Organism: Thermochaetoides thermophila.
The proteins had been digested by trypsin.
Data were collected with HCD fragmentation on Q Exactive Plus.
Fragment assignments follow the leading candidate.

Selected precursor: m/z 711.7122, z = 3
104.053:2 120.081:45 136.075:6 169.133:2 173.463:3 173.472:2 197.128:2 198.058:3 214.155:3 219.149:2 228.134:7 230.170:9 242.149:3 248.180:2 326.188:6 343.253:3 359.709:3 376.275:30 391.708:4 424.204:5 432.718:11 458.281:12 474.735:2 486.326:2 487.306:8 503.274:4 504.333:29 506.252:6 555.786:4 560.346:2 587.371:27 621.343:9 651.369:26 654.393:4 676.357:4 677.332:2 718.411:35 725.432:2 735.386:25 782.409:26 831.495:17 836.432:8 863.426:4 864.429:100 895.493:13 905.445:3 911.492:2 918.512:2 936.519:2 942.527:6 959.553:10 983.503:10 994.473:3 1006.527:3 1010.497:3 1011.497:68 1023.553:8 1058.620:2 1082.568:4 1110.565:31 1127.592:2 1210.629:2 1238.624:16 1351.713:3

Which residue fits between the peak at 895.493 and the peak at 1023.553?
The gap amounts to 128.060; the matching residue is glutamine (Q) at residue mass 128.059.

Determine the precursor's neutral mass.
Taking the proton mass 1.00728 off the m/z and then multiplying by 3 gives 2132.115 Da.

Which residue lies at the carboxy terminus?
K = lysine.

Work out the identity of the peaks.
y1 at 376.275, y2 at 504.333, y3 at 651.369, y3 2+ at 326.188, y4 at 782.409, y4 2+ at 391.708, y5 at 895.493, y6 at 1023.553, b1 at 343.253, b2 at 458.281, b3 at 621.343, b4 at 735.386, b5 at 864.429, b6 at 1011.497, b7 at 1110.565, b8 at 1238.624, b9 at 1351.713, y2-H2O at 486.326, y2-NH3 at 487.306, y3-CH4SO at 587.371, y4-CH4SO at 718.411, y4-CH4SO 2+ at 359.709, y5-CH4SO at 831.495, y6-CH4SO at 959.553, y6-NH3 at 1006.527, y7-CH4SO at 1058.620, b6-NH3 at 994.473, a5 at 836.432, a6 at 983.503, a7 at 1082.568, a8 at 1210.629, internal-QL-CO at 214.155, internal-VQ at 228.134, internal-QL at 242.149, imm M at 104.053, imm F at 120.081, imm Y at 136.075, whole tag at 230.170

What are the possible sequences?
(+229.16)-IDYNEFVQLMM(+15.99)QK(+229.16)
Confidence in the match: very likely